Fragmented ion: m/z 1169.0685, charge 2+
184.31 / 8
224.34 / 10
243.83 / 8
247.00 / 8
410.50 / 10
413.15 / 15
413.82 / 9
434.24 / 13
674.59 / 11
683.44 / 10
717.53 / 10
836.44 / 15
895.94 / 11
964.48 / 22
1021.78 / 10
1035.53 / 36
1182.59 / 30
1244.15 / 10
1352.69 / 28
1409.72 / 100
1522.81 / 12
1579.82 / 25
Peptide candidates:
- EDWVNNGIGGLFAGATMGLTTGR: 90%
Mods: none
Calculated mass: 2336.1219 Da
Error: +0.2 ppm
Intensity explained: 75%
Bonds covered: 9 of 22
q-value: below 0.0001
Taxon: Chaetomium thermophilum
Neutral mass: 2336.122 Da
Stretches of unproven order: E1-N6, G10-L11, G14-A15, T16-L19, T20-R23
Matched peaks: b(3)-H2O (413.15), y(4) (434.24), y(8) (836.44), y(19)-NH3^2+ (895.94), y(10) (964.48), y(11) (1035.53), y(12) (1182.59), y(14) (1352.69), y(15) (1409.72), y(16) (1522.81), y(17) (1579.82)

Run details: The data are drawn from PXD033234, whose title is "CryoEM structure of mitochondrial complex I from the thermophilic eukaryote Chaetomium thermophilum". Species sampled: Thermochaetoides thermophila. Experimental condition: material: purified mitochondrial complex I. Enzyme: trypsin. Instrument = Orbitrap Fusion Lumos; fragmentation = HCD.